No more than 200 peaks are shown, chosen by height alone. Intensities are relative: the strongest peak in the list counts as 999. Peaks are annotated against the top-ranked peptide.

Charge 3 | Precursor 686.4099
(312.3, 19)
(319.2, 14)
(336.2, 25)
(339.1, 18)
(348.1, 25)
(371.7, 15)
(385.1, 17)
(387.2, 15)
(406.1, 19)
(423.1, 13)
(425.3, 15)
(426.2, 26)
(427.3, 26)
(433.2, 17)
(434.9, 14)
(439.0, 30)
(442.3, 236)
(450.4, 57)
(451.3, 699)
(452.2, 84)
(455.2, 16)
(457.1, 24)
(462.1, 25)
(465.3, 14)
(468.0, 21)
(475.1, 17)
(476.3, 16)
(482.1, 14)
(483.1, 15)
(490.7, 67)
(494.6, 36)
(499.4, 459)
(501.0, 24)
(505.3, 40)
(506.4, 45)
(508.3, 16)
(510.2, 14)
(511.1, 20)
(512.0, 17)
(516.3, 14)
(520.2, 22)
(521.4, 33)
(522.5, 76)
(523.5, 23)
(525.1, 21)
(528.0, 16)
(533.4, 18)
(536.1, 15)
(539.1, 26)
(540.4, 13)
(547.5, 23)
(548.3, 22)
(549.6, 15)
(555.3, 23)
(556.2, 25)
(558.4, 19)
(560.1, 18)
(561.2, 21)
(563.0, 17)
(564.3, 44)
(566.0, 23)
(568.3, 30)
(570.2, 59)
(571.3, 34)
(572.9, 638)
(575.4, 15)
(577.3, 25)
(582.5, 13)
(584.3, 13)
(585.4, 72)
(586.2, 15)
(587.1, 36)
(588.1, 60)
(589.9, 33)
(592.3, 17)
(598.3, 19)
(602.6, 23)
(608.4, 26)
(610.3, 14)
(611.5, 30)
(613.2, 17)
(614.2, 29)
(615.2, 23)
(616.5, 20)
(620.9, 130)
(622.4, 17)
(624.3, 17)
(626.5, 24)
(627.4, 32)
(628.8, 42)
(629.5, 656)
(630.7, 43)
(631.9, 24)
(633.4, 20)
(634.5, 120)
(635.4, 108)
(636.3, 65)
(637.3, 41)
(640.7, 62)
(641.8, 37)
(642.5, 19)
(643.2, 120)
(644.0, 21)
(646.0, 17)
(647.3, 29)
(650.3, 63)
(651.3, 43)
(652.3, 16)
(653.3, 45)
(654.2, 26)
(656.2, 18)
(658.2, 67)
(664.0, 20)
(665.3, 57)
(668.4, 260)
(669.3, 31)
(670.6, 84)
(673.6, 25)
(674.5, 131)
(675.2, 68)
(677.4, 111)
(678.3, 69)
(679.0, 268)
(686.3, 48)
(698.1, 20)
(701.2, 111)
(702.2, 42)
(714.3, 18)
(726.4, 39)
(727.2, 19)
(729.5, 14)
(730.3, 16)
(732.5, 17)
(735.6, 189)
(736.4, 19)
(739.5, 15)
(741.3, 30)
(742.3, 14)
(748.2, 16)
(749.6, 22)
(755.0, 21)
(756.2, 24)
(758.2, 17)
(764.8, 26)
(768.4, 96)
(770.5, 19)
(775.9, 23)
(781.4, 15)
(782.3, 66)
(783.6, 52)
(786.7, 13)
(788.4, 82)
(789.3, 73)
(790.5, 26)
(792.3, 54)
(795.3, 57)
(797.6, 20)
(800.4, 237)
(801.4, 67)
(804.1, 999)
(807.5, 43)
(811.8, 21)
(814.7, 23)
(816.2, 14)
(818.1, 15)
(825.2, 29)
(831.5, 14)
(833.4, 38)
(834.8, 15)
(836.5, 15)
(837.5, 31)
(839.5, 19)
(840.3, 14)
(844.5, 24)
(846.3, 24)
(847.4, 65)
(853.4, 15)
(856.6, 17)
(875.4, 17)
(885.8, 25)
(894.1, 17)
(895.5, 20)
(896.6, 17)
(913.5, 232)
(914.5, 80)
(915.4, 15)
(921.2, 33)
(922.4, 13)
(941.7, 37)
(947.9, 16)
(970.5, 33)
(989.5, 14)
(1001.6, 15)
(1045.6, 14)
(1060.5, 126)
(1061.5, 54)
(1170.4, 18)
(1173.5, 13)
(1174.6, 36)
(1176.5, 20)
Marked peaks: 451.3 -> y1 | 442.3 -> y2²⁺ | 499.4 -> y3²⁺ | 572.9 -> y4²⁺ | 629.5 -> y5²⁺ | 679.0 -> y6²⁺ | 735.6 -> y7²⁺ | 701.2 -> b6 | 800.4 -> b7 | 913.5 -> b8 | 1060.5 -> b9 | 1174.6 -> b10 | 804.1 -> b11²⁺ | 670.6 -> y6-NH3²⁺ | 452.2 -> y1 13C | 702.2 -> b6 13C | 801.4 -> b7 13C | 914.5 -> b8 13C | 1061.5 -> b9 13C
Top hit: SEEELLVIFNK(tmtpro)K(tmtpro)
How sure: very high, 99%
Not ruled out: n/a
PTMs: a TMTpro tag on K11 and a TMTpro tag on K12; Monoisotopic mass: 2056.2065 Da; Intensity explained: 48%; Species: Homo sapiens; Measured neutral mass: 2056.208 Da

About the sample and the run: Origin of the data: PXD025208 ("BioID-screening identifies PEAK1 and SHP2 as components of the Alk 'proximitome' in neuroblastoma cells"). This one is from Homo sapiens. The peptides come from proteins digested with trypsin. How were the spectra acquired? On Orbitrap Fusion Lumos, using CID. Low-resolution MS/MS; allow 0.5 m/z on fragment masses.